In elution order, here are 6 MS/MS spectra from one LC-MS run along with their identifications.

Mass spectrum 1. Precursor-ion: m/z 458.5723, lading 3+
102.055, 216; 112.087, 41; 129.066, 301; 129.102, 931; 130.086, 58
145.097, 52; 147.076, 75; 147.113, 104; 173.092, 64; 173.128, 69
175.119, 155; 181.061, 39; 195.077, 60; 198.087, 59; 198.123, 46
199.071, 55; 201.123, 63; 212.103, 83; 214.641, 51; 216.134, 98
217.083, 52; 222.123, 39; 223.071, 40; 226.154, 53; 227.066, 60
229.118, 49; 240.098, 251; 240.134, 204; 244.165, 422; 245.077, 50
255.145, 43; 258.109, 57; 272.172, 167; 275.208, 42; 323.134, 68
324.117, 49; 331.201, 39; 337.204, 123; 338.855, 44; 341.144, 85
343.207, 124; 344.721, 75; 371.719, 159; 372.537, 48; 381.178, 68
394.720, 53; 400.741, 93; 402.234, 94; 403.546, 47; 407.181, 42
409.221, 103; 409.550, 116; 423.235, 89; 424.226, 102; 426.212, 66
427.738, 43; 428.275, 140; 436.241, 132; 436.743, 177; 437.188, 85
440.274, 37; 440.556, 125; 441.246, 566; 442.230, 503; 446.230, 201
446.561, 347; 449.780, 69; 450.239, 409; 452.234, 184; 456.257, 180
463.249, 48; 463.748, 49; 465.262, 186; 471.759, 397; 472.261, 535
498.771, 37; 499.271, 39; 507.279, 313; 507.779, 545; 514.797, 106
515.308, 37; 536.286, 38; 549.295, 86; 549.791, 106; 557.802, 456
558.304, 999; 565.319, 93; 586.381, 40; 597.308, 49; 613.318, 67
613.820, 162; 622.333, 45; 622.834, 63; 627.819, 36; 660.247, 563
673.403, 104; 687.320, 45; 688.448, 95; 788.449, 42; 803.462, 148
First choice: EDTVENKTGKPR
Posterior probability: 90%
Monoisotopic mass: 1372.6947 Da | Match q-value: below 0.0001 | Organism: Akkermansia muciniphila | Observed mass: 1372.695 Da
Annotated peaks: {"102.055": "a1", "465.262": "y8++", "456.257": "y8-H2O++", "272.172": "y2", "175.119": "y1", "514.797": "y9++", "400.741": "y7++", "565.319": "y10++", "622.834": "y11++", "227.066": "b2-H2O", "217.083": "a2", "245.077": "b2", "255.145": "y2-NH3", "112.087": "Imm-R-NH3"}

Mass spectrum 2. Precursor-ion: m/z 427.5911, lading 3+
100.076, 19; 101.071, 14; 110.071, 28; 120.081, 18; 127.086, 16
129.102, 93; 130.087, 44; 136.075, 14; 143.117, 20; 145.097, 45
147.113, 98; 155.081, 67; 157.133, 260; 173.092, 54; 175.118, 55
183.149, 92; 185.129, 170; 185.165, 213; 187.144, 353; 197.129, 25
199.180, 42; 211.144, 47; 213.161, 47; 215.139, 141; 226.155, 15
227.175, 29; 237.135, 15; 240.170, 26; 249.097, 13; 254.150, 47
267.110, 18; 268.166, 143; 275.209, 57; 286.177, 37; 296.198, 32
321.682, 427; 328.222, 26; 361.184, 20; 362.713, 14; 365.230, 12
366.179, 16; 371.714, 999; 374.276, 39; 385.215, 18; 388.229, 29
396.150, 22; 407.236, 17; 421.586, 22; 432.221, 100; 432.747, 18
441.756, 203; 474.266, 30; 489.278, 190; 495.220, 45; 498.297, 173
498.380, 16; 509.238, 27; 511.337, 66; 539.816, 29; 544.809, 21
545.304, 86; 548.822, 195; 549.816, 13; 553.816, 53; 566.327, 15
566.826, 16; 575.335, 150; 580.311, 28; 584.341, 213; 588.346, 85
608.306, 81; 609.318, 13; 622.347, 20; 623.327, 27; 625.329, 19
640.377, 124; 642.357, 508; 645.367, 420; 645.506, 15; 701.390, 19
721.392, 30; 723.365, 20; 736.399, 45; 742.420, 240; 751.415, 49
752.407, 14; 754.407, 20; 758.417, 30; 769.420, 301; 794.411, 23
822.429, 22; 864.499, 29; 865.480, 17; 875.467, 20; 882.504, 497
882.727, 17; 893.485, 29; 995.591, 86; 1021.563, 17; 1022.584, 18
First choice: IATLLEEHVKK
Posterior probability: 99%
Monoisotopic mass: 1279.7500 Da | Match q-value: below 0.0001 | Organism: Akkermansia muciniphila | Observed mass: 1279.751 Da
Annotated peaks: {"882.504": "y7", "769.420": "y6", "157.133": "a2", "584.341": "y10++", "441.756": "y7++", "548.822": "y9++", "498.297": "y8++", "185.129": "b2", "575.335": "y10-H2O++", "268.166": "b3-H2O", "640.377": "y5", "147.113": "y1", "129.102": "y1-H2O", "995.591": "y8", "511.337": "y4", "275.209": "y2", "751.415": "y6-H2O", "495.220": "EEHV internal", "130.087": "y1-NH3", "374.276": "y3", "286.177": "b3", "539.816": "y9-H2O++", "864.499": "y7-H2O", "110.071": "Imm-H", "509.238": "LEEH internal", "328.222": "TLL internal", "421.586": "parent-H2O+++", "396.150": "EEH internal", "432.747": "y7-H2O++", "385.215": "y6++", "865.480": "y7-NH3", "366.179": "EHV internal", "365.230": "HVK internal"}
Probable second peptide in the scan: IPGVTVNR, 2+, precursor 428.26. Ions: y1 175.118, b2 211.144, y3 388.229, y4 489.278, y5 588.346, y6 645.367, y7 742.420

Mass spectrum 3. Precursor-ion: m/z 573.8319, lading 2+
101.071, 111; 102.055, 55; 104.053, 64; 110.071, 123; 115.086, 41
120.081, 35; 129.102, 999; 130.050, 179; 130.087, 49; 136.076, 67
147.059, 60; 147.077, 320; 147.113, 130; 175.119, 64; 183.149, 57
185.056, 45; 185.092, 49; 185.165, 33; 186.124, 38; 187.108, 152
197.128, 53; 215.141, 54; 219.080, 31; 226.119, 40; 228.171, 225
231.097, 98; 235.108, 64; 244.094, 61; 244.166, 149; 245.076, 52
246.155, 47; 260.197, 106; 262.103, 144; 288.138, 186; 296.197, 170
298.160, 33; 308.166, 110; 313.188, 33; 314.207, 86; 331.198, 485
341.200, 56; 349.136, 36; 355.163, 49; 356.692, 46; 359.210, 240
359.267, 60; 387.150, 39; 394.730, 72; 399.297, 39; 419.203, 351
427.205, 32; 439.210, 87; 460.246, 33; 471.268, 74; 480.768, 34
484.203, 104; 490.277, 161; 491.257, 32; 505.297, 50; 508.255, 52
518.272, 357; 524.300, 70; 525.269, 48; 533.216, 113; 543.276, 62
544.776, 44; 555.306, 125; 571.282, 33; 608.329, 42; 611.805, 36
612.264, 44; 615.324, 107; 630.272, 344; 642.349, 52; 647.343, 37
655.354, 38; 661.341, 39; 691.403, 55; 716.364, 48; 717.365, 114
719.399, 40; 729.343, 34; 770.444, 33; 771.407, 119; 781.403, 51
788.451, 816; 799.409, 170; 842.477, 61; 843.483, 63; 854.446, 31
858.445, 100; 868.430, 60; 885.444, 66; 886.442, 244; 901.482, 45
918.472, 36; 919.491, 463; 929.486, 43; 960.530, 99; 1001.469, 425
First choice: VKMPSVTSAVK
Posterior probability: 99%
Monoisotopic mass: 1145.6478 Da | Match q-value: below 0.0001 | Organism: Akkermansia muciniphila | Observed mass: 1145.649 Da
Annotated peaks: {"129.102": "y1-H2O", "788.451": "y8", "919.491": "y9", "359.210": "b3", "228.171": "b2", "147.113": "y1", "394.730": "y8++", "524.300": "y10++", "104.053": "Imm-M", "543.276": "PSVTSA internal", "341.200": "b3-H2O", "691.403": "y7", "505.297": "y5", "130.087": "y1-NH3", "901.482": "b9", "460.246": "y9++", "770.444": "y8-H2O"}
Probable second peptide in the scan: DFRVPPSSDQ, 2+, precursor 574.27. Ions: y1 147.077, y2 262.103, y3 349.136, b3 419.203, b4 518.272, y5 533.216, b5 615.324, y6 630.272, y7 729.343, b7 799.409, y8 885.444, b8 886.442, b9 1001.469

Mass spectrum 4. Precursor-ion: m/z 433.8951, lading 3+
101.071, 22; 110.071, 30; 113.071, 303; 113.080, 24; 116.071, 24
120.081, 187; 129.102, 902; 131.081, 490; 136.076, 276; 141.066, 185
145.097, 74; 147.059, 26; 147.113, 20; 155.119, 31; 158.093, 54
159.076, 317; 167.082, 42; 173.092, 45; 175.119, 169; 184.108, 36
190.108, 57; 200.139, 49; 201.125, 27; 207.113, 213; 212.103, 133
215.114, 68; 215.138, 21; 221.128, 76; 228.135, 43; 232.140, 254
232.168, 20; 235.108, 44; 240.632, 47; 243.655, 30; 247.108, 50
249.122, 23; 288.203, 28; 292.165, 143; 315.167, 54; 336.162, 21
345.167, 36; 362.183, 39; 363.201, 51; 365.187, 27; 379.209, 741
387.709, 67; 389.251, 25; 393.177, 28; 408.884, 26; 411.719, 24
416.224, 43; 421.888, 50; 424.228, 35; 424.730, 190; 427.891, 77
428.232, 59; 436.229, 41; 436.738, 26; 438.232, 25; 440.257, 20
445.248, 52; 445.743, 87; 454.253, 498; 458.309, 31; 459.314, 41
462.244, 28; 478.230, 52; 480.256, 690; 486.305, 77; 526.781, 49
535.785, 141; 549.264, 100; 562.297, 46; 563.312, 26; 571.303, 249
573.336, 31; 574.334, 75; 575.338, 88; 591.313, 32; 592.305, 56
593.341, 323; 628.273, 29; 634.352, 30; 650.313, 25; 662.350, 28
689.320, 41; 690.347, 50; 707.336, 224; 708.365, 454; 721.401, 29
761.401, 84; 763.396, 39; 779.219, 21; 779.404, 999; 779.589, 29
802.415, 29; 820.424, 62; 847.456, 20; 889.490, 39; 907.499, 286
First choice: GTAYKADLTFGR
Posterior probability: 99%
Monoisotopic mass: 1298.6619 Da | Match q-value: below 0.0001 | Organism: Akkermansia muciniphila | Observed mass: 1298.663 Da
Annotated peaks: {"779.404": "y7", "379.209": "y3", "480.256": "y4", "454.253": "y8++", "131.081": "a2", "708.365": "y6", "593.341": "y5", "159.076": "b2", "907.499": "y8", "136.076": "Imm-Y", "232.140": "y2", "571.303": "y10++", "707.336": "b7", "207.113": "AY-CO internal", "120.081": "Imm-F", "141.066": "b2-H2O", "175.119": "y1", "292.165": "YK internal", "535.785": "y9++", "212.103": "b3-H2O", "445.743": "y8-NH3++", "761.401": "y7-H2O", "427.891": "parent-H2O+++", "221.128": "TF-CO internal", "145.097": "TA-CO internal", "215.114": "y2-NH3", "820.424": "b8", "190.108": "y3++", "592.305": "b6", "315.167": "KAD internal", "158.093": "y1-NH3", "478.230": "YKAD internal", "445.248": "y8-H2O++", "363.201": "AYK internal", "200.139": "KA internal", "526.781": "y9-H2O++", "240.632": "y4++", "562.297": "y10-H2O++", "173.092": "TA internal", "235.108": "AY internal", "689.320": "b7-H2O", "362.183": "y3-NH3", "889.490": "y8-H2O", "345.167": "b7-H2O++", "802.415": "b8-H2O", "393.177": "b4", "462.244": "y4-H2O", "249.122": "TF internal", "215.138": "LT internal"}

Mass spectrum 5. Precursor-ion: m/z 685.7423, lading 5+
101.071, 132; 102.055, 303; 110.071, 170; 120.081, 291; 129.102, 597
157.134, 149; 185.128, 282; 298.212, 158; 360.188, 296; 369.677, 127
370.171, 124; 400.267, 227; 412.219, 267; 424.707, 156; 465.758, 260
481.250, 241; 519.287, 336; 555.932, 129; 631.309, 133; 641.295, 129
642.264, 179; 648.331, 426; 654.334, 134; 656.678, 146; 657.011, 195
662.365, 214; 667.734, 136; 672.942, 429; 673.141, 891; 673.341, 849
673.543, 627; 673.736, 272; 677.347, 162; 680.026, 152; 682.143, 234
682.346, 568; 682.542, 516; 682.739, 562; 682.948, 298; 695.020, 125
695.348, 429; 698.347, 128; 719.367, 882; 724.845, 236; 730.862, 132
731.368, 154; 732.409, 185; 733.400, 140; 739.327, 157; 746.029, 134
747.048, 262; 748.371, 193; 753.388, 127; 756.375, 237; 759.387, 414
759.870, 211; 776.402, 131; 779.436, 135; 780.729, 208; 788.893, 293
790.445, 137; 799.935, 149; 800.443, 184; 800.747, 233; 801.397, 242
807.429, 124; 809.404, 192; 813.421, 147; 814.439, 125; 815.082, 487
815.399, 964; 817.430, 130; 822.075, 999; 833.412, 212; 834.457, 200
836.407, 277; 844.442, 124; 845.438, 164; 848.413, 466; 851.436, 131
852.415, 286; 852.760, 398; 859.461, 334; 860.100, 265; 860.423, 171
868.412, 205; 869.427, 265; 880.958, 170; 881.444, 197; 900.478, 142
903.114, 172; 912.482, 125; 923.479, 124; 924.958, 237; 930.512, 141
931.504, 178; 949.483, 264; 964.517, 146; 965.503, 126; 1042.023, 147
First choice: QTADKDPIICTGVGQHQMFAAQFFKFDKPR
Posterior probability: 90%
Monoisotopic mass: 3423.6856 Da | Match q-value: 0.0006 | Organism: Akkermansia muciniphila | Observed mass: 3423.675 Da
Annotated peaks: {"682.346": "parent-NH3^5", "682.739": "parent-NH3^5 13C2", "682.542": "parent-NH3^5 13C", "852.760": "y22+++", "120.081": "Imm-F", "852.415": "b8-NH3", "869.427": "b8", "949.483": "y15++", "747.048": "y19+++", "682.143": "parent-H2O^5", "400.267": "y3", "662.365": "y5", "780.729": "y20+++", "880.958": "y14++", "110.071": "Imm-H", "739.327": "b7-NH3", "1042.023": "y17++", "964.517": "b9-H2O", "101.071": "a1", "851.436": "b8-H2O", "641.295": "b6-H2O", "369.677": "b7-H2O++", "965.503": "b9-NH3", "695.020": "y17+++", "370.171": "b7-NH3++"}

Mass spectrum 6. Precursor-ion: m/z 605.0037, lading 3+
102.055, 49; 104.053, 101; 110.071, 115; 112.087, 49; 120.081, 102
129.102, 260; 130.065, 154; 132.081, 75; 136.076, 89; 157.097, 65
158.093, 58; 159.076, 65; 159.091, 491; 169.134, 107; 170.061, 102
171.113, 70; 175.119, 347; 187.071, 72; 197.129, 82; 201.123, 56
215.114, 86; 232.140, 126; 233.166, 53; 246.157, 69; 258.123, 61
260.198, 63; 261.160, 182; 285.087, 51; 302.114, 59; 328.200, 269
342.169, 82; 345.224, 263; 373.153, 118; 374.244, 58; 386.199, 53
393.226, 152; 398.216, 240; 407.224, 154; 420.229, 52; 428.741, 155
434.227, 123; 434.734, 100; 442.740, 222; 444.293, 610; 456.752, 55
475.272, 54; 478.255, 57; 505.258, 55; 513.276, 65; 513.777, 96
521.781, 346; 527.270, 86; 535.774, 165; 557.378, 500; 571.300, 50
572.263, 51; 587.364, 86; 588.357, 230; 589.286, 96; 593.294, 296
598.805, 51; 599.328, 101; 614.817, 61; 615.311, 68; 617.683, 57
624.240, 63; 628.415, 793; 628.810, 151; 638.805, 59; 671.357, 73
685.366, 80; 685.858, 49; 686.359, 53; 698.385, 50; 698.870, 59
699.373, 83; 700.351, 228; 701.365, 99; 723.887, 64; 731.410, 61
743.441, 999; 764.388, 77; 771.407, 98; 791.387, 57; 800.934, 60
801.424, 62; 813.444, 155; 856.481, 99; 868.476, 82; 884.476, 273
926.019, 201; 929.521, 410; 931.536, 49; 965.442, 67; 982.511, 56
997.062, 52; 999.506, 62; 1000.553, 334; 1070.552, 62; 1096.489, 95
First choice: WDRNKLAWDAIVLGR
Posterior probability: 99%
Monoisotopic mass: 1811.9795 Da | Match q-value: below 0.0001 | Organism: Akkermansia muciniphila | Observed mass: 1811.989 Da
Annotated peaks: {"743.441": "y7", "628.415": "y6", "444.293": "y4", "557.378": "y5", "159.091": "Imm-W", "929.521": "y8", "175.119": "y1", "1000.553": "y9", "593.294": "b9++", "884.476": "b7", "328.200": "y3-NH3", "345.224": "y3", "398.216": "b6-H2O++", "700.351": "b5", "442.740": "b7++", "535.774": "b8++", "813.444": "b6", "407.224": "b6++", "628.810": "b10++", "232.140": "y2", "434.227": "b7-NH3++", "373.153": "AWD internal", "599.328": "parent-NH3+++", "856.481": "a7", "215.114": "y2-NH3", "527.270": "b8-NH3++", "342.169": "b5-NH3++", "187.071": "DA internal", "171.113": "LG internal", "159.076": "DA-CO internal", "1070.552": "b8", "258.123": "AW internal", "302.114": "b2", "158.093": "y1-NH3", "456.752": "y8-NH3++", "572.263": "b4", "112.087": "Imm-R-NH3"}

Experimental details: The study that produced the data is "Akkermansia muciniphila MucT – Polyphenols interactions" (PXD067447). Sample origin: Akkermansia muciniphila ATCC BAA-835. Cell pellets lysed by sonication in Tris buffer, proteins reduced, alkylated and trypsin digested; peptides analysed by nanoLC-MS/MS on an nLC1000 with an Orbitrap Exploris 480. Experimental condition: strain: MucT (ATCC BAA-835); material: cells; medium: basal medium; treatment: vehicle control; time: 12 h. Enzymatic digestion was performed using trypsin. Measured on Orbitrap Exploris 480 (HCD).